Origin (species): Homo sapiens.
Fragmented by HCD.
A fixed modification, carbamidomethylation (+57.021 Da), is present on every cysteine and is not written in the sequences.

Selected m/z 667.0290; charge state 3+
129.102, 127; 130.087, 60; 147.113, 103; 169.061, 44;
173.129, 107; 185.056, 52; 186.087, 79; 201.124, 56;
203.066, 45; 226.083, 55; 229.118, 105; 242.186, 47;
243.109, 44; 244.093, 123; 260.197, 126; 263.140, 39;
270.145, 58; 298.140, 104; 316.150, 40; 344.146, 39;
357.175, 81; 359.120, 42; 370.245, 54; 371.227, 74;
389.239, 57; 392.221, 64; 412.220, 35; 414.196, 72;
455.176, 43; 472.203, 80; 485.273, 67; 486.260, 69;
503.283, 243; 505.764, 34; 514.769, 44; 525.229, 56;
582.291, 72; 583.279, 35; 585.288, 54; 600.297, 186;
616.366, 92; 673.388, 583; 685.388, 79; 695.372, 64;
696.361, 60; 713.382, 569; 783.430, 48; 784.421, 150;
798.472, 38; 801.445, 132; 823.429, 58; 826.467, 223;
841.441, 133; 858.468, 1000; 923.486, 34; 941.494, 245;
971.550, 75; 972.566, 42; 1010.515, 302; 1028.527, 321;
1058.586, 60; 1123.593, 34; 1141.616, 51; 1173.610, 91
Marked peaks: y1 147.113, y2 260.197, y3 389.239, y4 503.283, y5 616.366, y6 673.388, y7 801.445, y8 858.468, y9 971.550, y10 1058.586, y11 1173.610, b2 242.186, b3 370.245, b4 485.273, b5 600.297, b6 713.382, b7 826.467, b8 941.494, b9 1028.527, b9 2+ 514.769, b10 1141.616, y1-H2O 129.102, y1-NH3 130.087, y3-H2O 371.227, y4-NH3 486.260, y7-H2O 783.430, y7-NH3 784.421, y7-H2O 2+ 392.221, y8-NH3 841.441, b5-H2O 582.291, b6-H2O 695.372, b6-NH3 696.361, b8-H2O 923.486, b9-H2O 1010.515, b9-H2O 2+ 505.764, b10-H2O 1123.593, a6 685.388, a7 798.472, SL-CO internal 173.129, DS-H2O internal 185.056, GQ internal 186.087, SL internal 201.124, DS internal 203.066, DI internal 229.118, GQG internal 243.109, QD internal 244.093, LDS-H2O internal 298.140, LDS internal 316.150, DDI internal 344.146, LQD internal 357.175, QDD internal 359.120, GINE internal 414.196, LQDD internal 472.203
Ranking:
* KLQDDILDSLGQGINELK, firm
PTMs: none; Chemical formula: C86H147N23O31; Backbone bonds with an ion: 16 of 17; Protein: DENN domain-containing protein 2D (DENND2D, Q9H6A0); Protein's organism: Homo sapiens; Neutral mass: 1998.065 Da